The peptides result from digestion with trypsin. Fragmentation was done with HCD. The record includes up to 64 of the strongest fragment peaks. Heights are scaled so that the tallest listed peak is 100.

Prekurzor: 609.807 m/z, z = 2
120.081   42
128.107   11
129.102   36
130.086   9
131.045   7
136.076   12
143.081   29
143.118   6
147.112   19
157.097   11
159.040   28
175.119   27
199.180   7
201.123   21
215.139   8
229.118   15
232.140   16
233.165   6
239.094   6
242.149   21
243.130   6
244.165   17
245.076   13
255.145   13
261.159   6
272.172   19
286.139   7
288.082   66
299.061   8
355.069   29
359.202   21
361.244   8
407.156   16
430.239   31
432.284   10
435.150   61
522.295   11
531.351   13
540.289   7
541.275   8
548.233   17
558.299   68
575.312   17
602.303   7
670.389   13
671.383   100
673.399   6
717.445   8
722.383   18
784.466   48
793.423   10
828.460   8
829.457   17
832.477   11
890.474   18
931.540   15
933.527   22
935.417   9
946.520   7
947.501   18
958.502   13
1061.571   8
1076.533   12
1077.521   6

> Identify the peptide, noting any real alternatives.
[+43.0058]-DEFLIQASPR (99%)

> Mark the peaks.
120.08 = imm F, 131.05 = a1, 159.04 = b1, 175.12 = y1, 233.17 = internal FL-CO, 242.15 = internal IQ, 255.15 = y2-NH3, 261.16 = internal FL, 272.17 = y2, 288.08 = b2, 359.20 = y3, 407.16 = a3, 430.24 = y4, 435.15 = b3, 540.29 = y5-H2O, 541.28 = y5-NH3, 548.23 = b4, 558.30 = y5, 671.38 = y6, 784.47 = y7, 931.54 = y8

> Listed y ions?
y1, y2, y3, y4, y5, y6, y7 and y8.

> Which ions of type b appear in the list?
b1, b2, b3 and b4.